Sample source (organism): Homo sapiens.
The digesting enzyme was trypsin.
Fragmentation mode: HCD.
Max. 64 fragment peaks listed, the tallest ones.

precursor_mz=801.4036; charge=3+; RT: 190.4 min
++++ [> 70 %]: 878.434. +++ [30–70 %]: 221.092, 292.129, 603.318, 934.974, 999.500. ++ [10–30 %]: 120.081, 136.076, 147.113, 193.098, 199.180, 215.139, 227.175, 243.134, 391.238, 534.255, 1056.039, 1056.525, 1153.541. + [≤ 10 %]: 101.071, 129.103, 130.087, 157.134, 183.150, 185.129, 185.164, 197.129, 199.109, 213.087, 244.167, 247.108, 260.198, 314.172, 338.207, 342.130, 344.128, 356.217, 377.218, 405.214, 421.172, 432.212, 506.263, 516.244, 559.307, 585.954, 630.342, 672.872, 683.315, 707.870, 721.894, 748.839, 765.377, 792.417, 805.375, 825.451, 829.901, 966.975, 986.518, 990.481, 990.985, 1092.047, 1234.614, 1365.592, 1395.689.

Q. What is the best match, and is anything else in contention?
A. GYAIELPEDIEENRAVPDMLK - 0.99

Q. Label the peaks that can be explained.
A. 129.103 (y1-H2O) | 130.087 (y1-NH3) | 136.076 (imm. Y) | 147.113 (y1) | 157.134 (internal AI-CO) | 185.129 (internal AI) | 193.098 (a2) | 197.129 (internal VP) | 213.087 (internal PD) | 215.139 (internal IE-CO) | 221.092 (b2) | 243.134 (internal IE) | 260.198 (y2) | 292.129 (b3) | 314.172 (internal AIE) | 338.207 (internal IEL-H2O) | 342.130 (internal PED) | 344.128 (internal PDM) | 356.217 (internal IEL) | 377.218 (a4) | 391.238 (y3) | 405.214 (b4) | 506.263 (y4) | 516.244 (b5-H2O) | 534.255 (b5) | 603.318 (y5) | 707.870 (y12^2) | 765.377 (y13^2) | 829.901 (y14^2) | 878.434 (y15^2) | 934.974 (y16^2) | 990.481 (y17-H2O^2) | 990.985 (y17-NH3^2) | 999.500 (y17^2) | 1056.039 (y18^2)